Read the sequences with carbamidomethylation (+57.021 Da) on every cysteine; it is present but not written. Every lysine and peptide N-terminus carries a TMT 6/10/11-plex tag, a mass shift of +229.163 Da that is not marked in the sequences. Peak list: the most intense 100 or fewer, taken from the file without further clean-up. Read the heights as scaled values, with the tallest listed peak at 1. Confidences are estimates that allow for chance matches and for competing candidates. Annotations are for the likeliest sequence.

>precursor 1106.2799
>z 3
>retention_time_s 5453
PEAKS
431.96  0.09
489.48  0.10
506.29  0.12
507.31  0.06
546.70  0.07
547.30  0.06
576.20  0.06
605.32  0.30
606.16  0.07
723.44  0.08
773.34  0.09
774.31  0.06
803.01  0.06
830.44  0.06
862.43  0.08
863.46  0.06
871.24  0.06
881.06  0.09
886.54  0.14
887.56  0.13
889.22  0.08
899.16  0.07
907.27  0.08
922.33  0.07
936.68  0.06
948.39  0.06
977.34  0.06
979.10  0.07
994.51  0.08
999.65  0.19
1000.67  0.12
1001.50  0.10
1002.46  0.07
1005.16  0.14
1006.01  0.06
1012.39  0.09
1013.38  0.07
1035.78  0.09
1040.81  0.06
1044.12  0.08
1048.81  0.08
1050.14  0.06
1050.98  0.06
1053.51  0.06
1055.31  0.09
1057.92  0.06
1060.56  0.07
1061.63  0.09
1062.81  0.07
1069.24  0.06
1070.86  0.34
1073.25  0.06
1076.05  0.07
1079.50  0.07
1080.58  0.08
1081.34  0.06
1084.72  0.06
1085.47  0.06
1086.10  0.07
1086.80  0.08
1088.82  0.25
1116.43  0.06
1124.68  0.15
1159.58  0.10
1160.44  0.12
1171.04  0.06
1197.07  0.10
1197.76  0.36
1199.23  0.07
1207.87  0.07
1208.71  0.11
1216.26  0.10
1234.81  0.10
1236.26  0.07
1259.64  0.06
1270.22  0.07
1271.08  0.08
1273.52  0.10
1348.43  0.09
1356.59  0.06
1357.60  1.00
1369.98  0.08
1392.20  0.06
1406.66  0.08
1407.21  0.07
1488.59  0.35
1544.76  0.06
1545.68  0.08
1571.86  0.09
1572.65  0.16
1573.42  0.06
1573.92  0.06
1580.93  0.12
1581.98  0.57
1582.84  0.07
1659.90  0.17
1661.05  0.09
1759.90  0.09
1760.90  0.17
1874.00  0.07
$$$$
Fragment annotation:
y3 +EKK 862.43
y3 2+ 431.96
y4 2+ +D 489.48
y9 1571.86
y11 +TS 1759.90
y15 2+ 1086.10
y16 2+ +F 1159.58
y17 2+ +I 1216.26
y21 2+ 1406.66
b2 +IY 506.29
b3 +V 605.32
b5 +PA 773.34
b6 +L 886.54
b7 +I 999.65
b3 M+1 606.16
b5 M+1 774.31
b7 M+1 1000.67
First choice: IYVPALIFGQLLTSSNYDDDEKK (prob. 99%)
Modifications: only the fixed ones
Molecular formula: C144[13C]12H245N30[15N]3O45
Monoisotopic mass: 3315.8211 Da
Intensity explained: 17%
Bonds covered: 10 of 22
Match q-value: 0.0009
Protein match: DNA topoisomerase 2-alpha (Top2a, Q01320)
Position in protein: 134-156
Precursor neutral mass: 3315.818 Da

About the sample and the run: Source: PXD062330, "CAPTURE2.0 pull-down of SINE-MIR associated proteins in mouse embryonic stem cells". The sample originates from Mus musculus. Experimental condition: strain: embryonic stem cells; material: cells; extract: CAPTURE2.0 biotin pull-down (biotinylated dCas9 with MIR-targeting sgRNAs). The proteins were cleaved with trypsin. Acquisition: CID on Orbitrap Eclipse. MS2 resolution: low (0.5 m/z tolerance).